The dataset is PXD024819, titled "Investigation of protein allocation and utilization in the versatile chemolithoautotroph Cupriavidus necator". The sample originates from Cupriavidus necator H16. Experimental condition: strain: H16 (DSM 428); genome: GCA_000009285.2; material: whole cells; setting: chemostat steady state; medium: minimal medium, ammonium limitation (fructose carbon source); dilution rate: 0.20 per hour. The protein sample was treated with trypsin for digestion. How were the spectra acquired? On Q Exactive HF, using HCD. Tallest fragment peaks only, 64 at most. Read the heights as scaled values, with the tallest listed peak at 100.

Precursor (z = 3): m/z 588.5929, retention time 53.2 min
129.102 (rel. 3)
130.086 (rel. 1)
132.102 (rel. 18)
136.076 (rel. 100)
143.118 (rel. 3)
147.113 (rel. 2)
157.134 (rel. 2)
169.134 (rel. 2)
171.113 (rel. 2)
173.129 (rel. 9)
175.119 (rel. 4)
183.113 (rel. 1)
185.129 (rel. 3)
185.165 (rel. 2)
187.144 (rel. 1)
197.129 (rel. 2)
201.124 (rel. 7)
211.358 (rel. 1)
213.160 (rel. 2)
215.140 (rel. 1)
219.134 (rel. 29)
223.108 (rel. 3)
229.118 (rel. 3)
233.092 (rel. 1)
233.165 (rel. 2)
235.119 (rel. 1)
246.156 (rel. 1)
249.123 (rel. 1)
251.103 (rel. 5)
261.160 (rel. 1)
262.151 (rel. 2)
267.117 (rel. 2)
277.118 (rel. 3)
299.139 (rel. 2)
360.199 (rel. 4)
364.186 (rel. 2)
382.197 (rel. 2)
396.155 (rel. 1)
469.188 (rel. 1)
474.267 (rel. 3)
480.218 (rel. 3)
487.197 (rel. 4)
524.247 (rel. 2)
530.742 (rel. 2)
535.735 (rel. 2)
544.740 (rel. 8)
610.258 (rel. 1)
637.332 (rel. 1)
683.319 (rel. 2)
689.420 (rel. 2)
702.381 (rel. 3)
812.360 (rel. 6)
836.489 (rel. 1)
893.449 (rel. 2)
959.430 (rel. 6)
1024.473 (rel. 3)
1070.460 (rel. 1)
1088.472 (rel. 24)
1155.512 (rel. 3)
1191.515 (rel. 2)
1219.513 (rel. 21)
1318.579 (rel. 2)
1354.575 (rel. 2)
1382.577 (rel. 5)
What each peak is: 132.10: y1+ +L, 219.13: y2+ +S, 382.20: y3+ +Y, 487.20: b4+, 683.32: b6+ +PV, 812.36: b7+ +E, 959.43: b8+ +F, 480.22: b8++, 1088.47: b9+ +E, 544.74: b9++, 1219.51: b10+ +M, 610.26: b10++, 1382.58: b11+ +Y, 201.12: y2-H2O+, 364.19: y3-H2O+, 469.19: b4-H2O+, 1024.47: b9-CH4SO+, 1070.46: b9-H2O+, 535.74: b9-H2O++, 1155.51: b10-CH4SO+, 1318.58: b11-CH4SO+, 1191.52: a10+, 1354.58: a11+, 169.13: PV-CO internal, 197.13: PV internal, 223.11: YS-CO internal, 229.12: VE internal, 233.09: YS-H2O internal, 235.12: HP internal, 249.12: EF-CO internal, 251.10: YS internal, 277.12: EF internal, 136.08: imm(Y)
Proposed sequence: M(ox)TTHPVEFEMYYSL (very high)
Theoretical neutral mass: 1762.7582 Da
Error: -0.8 ppm
Matched intensity: 80%
Bond coverage: 9 of 13
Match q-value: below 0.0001
Protein match: Glutamine synthetase (glnA1, Q0K990)
Residues: 458-471
Measured neutral mass: 1762.757 Da